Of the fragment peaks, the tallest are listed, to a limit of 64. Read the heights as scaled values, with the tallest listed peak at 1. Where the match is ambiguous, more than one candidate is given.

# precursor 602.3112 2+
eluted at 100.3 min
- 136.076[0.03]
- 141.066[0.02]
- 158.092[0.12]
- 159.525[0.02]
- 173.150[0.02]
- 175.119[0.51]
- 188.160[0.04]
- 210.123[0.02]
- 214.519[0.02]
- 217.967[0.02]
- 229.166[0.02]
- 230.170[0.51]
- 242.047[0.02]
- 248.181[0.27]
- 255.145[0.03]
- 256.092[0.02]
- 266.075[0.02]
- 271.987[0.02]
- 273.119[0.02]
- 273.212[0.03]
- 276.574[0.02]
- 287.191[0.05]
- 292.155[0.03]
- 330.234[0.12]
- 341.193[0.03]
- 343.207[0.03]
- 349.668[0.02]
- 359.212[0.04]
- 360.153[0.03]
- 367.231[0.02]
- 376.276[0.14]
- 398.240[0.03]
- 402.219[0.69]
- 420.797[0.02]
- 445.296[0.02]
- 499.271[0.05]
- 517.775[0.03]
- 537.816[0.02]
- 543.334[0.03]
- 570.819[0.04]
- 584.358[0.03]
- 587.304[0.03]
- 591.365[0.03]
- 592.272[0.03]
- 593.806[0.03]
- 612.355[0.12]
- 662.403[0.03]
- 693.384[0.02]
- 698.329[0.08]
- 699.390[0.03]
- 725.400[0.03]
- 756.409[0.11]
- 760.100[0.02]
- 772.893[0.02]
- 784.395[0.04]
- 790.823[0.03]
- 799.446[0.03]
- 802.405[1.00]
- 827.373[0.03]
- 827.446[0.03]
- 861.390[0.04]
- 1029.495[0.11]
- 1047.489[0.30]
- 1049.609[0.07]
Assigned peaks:
ion	m/z
y1-NH3	158.092
y1	175.119
intact tag	230.170
y2-NH3	273.119
b1	287.191
y3-NH3	360.153
b2	402.219
b3	499.271
a4	584.358
y6	592.272
b4	612.355
b5	699.390
b6	756.409
y8-H2O	784.395
a7	799.446
y8	802.405
b7	827.446
Candidates, best first: {"[+229.1629]-GDPLSGASDR": "99%"}
Mods: a TMT 6/10/11-plex tag on the N-terminus
Intensity explained: 62%
Backbone bonds with an ion: 8 of 9
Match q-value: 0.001
Source protein: Retrotransposon-like protein 1 (RTL1, A6NKG5)
Location: 111-120
Protein's organism: Homo sapiens
Neutral mass: 1202.608 Da
Residues whose order the peaks leave open: S8-D9

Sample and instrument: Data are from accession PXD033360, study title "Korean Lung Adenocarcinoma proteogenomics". Organism of origin: Homo sapiens. The sample: material: lung tissue; clinical group: never-smoker lung adenocarcinoma without EGFR or ALK alteration; extract: tryptic peptides, high-pH reversed-phase fraction, global proteome; fraction: 17. Digestion: trypsin. Recorded with HCD fragmentation (instrument: Q Exactive).